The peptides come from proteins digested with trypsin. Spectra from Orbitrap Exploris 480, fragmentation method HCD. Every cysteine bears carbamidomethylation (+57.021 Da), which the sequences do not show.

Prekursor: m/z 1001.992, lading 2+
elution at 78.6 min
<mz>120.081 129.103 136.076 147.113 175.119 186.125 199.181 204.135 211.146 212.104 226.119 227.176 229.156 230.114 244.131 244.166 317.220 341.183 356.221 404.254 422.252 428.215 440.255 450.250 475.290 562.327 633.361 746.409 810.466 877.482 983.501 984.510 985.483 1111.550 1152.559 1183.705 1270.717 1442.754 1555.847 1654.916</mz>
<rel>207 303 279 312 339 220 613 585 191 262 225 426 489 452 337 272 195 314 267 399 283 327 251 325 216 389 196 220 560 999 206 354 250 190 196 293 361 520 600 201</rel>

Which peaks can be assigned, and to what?
877.482 y9, 199.181 a2, 204.135 y2, 230.114 int ASA, 227.176 b2, 404.254 y4, 562.327 y6, 147.113 y1, 129.103 y1-18, 356.221 b3, 212.104 int ASA-18, 186.125 y2-18, 475.290 y5, 120.081 immonium F, 633.361 y7, 317.220 y3, 1111.550 y11

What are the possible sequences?
LLEFNM(+15.99)QSM(+15.99)PFASASIGK (confidence 90%)

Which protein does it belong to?
glycine--tRNA ligase (GRS1, A0ABP0B109, Sporothrix eucalyptigena), residues 236 to 253; the same sequence is also encoded elsewhere (other genes: 1).